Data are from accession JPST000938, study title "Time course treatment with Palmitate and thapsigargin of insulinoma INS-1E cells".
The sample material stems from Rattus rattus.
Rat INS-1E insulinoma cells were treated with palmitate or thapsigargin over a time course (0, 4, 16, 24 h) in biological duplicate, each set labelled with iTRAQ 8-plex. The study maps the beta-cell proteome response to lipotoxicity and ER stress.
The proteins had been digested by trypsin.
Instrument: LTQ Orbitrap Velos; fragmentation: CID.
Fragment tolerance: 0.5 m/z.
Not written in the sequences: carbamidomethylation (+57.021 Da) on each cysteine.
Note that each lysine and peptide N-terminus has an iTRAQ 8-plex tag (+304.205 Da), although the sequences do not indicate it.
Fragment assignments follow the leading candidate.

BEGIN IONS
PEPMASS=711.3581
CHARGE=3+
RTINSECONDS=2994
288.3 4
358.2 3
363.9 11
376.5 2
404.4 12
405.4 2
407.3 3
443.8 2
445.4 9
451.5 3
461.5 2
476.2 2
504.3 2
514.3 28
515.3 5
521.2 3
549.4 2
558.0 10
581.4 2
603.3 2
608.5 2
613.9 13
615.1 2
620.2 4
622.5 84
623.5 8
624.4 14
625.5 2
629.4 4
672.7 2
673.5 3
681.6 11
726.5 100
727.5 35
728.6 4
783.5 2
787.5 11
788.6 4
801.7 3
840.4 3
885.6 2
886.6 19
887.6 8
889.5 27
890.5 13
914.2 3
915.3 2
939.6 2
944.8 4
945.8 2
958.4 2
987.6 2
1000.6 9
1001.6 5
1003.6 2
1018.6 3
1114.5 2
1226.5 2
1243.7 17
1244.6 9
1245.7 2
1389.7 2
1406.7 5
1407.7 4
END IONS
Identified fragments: 726.5 y6, 622.5 b8^2, 727.5 y6 M+1, 514.3 y4, 889.5 y7, 886.6 b5, 1243.7 b8, 624.4 b3, 890.5 y7 M+1, 404.4 b1, 787.5 b4, 363.9 y6^2, 558.0 b7^2 or y9-H2O^2, 1000.6 b6, 1244.6 b8 M+1, 445.4 y7^2, 887.6 b5 M+1, 1001.6 b6 M+1, 515.3 y4 M+1, 1406.7 b9, 288.3 y2, 788.6 b4 M+1, 1407.7 b9 M+1, 629.4 y5, 1018.6 y8, 673.5 y11^2, 914.2 b13-H2O^2, 625.5 b3 M+1, 405.4 b1 M+1, 461.5 b2
Proposed peptide: VGYYVNNEYPDPELR (very high)
Modifications: only the fixed ones
Chemical formula: C90[13C]7H142N23[15N]O30
Error: -0.2 ppm
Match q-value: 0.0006
Source protein: ASF1 anti-silencing function 1 homolog B (S. cerevisiae) (Asf1b, A6IYC4)
Location: 109-123
Residues the ladder does not order: P12-E13, L14-R15